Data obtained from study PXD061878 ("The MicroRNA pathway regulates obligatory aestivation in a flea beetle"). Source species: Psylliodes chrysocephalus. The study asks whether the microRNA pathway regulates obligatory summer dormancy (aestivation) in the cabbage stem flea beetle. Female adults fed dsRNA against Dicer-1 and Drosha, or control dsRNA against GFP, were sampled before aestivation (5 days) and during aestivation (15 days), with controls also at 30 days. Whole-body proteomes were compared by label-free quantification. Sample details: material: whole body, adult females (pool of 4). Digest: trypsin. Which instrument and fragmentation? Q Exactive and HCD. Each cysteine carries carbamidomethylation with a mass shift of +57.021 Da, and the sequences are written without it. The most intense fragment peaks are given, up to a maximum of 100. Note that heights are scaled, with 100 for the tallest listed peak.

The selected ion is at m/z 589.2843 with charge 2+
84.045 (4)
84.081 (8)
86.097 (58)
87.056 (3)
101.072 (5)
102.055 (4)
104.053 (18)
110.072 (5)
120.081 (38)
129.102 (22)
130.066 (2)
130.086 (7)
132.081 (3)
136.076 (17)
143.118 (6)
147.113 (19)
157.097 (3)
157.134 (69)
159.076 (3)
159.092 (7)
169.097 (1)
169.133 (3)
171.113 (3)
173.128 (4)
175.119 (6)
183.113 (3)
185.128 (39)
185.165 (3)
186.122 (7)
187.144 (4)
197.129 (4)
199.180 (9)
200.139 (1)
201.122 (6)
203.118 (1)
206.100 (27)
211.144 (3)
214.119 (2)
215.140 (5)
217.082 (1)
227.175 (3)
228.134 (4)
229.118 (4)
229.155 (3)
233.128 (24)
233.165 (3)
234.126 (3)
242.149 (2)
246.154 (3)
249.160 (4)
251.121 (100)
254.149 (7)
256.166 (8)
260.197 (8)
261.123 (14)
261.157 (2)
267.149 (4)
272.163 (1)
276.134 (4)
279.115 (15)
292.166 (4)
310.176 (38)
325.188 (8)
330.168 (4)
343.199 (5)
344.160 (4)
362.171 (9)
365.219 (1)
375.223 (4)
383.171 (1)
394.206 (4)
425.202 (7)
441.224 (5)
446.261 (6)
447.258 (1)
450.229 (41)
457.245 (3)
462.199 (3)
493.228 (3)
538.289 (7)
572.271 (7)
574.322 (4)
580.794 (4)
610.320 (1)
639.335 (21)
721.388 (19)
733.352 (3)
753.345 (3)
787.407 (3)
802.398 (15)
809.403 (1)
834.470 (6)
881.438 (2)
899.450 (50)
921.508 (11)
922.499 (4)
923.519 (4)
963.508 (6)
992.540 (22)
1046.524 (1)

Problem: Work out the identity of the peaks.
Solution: y1 (147.113), y2 (310.176), y3 (425.202), y4 (538.289), y5 (639.335), y6 (802.398), y7 (899.450), y7++ (450.229), y8 (1046.524), b2 (279.115), y1-H2O (129.102), y1-NH3 (130.086), y2-H2O (292.166), y7-H2O (881.438), y7-H2O++ (441.224), a2 (251.121), TL-CO internal (187.144), TL-H2O internal (197.129), LD-CO internal (201.122), TL internal (215.140), LD internal (229.118), PY-CO internal (233.128), PY internal (261.123), TLD internal (330.168), PYT-H2O internal (344.160), PYT internal (362.171), YTLD internal (493.228), PYTLDY internal (753.345), immonium K-NH3 (84.081), immonium L/I (86.097), immonium M (104.053), immonium F (120.081), immonium Y (136.076)

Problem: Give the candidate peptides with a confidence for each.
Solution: MFPYTLDYK
Probability correct: 99%
Further peaks fit a co-eluting peptide: AIASLFQADLK/2 at m/z 588.84, with b2 (185.128), b3 (256.166), y2 (260.197), b4 (343.199), y3 (375.223), y4 (446.261), y5 (574.322), y6 (721.388), y7 (834.470), y8 (921.508), y9 (992.540)